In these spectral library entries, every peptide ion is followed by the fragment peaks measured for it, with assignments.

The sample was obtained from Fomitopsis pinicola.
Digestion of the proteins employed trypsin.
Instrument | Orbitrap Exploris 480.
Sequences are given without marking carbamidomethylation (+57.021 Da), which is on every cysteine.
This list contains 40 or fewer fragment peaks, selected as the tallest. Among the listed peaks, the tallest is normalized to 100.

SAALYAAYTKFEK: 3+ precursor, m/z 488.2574
120.08 | 9 = immonium F
129.10 | 10 = y1-H2O
130.09 | 4 = y1-NH3
131.08 | 23 = a2
134.36 | 4
136.08 | 100 = immonium Y
147.11 | 5 = y1
157.13 | 7
159.08 | 15 = b2
159.09 | 4
167.05 | 4
175.12 | 9
178.05 | 10
185.13 | 5
207.11 | 6
210.03 | 16
226.53 | 16
226.57 | 19
230.11 | 4 = b3
235.11 | 4
236.61 | 7
249.16 | 19
272.13 | 4
277.16 | 4
400.98 | 22
418.99 | 31
472.21 | 12
543.24 | 17
602.33 | 4
656.33 | 6
676.36 | 7
687.31 | 5
749.39 | 7
785.37 | 4
816.41 | 4
872.41 | 13
886.46 | 4 = y7
957.51 | 4 = y8
985.50 | 4
1120.56 | 5 = y9
Confidence in the match: almost certain, 99%

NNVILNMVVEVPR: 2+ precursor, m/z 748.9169
120.08 | 10
129.10 | 8
136.08 | 9
147.56 | 5
175.12 | 6 = y1
199.18 | 14
212.07 | 12 = b2-NH3
215.14 | 5
226.55 | 100
228.13 | 6 = internal-LN
229.09 | 67 = b2
237.12 | 7
272.17 | 16 = y2
283.14 | 8
311.13 | 6 = b3-NH3
328.16 | 43 = b3
371.24 | 7 = y3
500.28 | 7 = y4
599.35 | 6 = y5
698.42 | 15 = y6
829.46 | 13 = y7
943.50 | 33 = y8
982.51 | 6
1056.59 | 46 = y9
1057.58 | 25
1094.60 | 7
1169.67 | 35 = y10
1269.74 | 6
Confidence in the match: almost certain, 99%

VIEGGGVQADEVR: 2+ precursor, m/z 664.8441
129.10 | 14
134.96 | 10
175.12 | 12 = y1
185.16 | 62 = a2
213.16 | 32 = b2
226.53 | 13
226.56 | 100
272.17 | 16
589.29 | 14 = y5
624.31 | 13
717.35 | 28 = y6
930.47 | 13
964.30 | 11
987.48 | 53 = y10
1017.88 | 11
1098.52 | 11 = y11-H2O
1116.53 | 66 = y11
Confidence in the match: almost certain, 99%